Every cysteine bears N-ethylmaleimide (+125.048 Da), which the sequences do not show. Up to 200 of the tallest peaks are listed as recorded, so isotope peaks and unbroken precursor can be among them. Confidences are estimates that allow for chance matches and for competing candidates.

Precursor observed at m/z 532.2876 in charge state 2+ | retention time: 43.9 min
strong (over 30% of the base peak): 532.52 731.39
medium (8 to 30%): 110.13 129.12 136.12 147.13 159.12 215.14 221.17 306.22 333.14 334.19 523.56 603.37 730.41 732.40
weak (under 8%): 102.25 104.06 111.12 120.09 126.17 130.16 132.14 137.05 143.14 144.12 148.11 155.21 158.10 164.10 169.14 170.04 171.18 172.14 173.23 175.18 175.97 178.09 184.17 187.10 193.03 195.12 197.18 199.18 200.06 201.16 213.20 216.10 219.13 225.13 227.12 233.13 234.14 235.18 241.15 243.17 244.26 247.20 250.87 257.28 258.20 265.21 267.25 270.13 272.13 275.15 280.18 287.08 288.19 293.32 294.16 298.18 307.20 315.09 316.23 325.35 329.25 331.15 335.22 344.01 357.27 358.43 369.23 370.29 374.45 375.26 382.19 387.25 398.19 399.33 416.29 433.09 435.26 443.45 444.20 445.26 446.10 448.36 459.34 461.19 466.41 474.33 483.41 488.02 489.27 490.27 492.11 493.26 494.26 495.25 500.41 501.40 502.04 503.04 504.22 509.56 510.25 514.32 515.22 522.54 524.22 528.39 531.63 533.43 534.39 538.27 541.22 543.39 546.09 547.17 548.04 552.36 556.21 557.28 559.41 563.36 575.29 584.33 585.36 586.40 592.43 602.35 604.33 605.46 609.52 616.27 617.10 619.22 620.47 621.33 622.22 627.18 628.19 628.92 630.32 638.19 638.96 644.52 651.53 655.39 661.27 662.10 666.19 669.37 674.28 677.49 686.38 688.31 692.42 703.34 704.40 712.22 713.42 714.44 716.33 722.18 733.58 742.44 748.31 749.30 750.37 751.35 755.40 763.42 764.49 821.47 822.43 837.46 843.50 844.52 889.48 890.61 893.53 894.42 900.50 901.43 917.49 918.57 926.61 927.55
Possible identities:
1. (+26.02)-HGIPTAQWK: fairly confident
Calculated monoisotopic mass: 1062.5611 Da; Cleavages seen: 6 of 8; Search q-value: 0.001; Protein: Trifunctional purine biosynthetic protein adenosine-3 (GART, P22102); Location: 117-125; Protein's organism: Homo sapiens; Order not shown by the fragments: P4-A6
Peak labels: 110.13 [immonium H], 129.12 [y1-H2O], 136.12 [a1], 147.13 [y1], 159.12 [immonium W], 164.10 [b1], 221.17 [b2], 306.22 [a3], 333.14 [y2], 334.19 [b3], 444.20 [y3-NH3], 461.19 [y3], 514.32 [b5-H2O], 523.56 [precursor-H2O²⁺], 585.36 [b6-H2O], 586.40 [b6-H2O iso1], 603.37 [b6], 604.33 [b6 iso1], 730.41 [y6], 731.39 [b7], 732.40 [b7 iso1], 843.50 [y7], 900.50 [y8], 901.43 [y8 iso1], 917.49 [b8], 918.57 [b8 iso1]

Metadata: The study covers Homo sapiens and Mus musculus. In situ TCA precipitation, lysis with NEM thiol blocking, acetone re-precipitation, in-gel trypsin digestion; C18 nanoLC 130-min gradient, Orbitrap Fusion Lumos with FAIMS (-40/-55/-70 V), DDA with HCD and ion-trap MS2. Sample conditions: extract: in-gel tryptic digest. Enzymatic digestion was performed using trypsin. Setup: Orbitrap Fusion Lumos, HCD. Fragment tolerance: 0.5 m/z.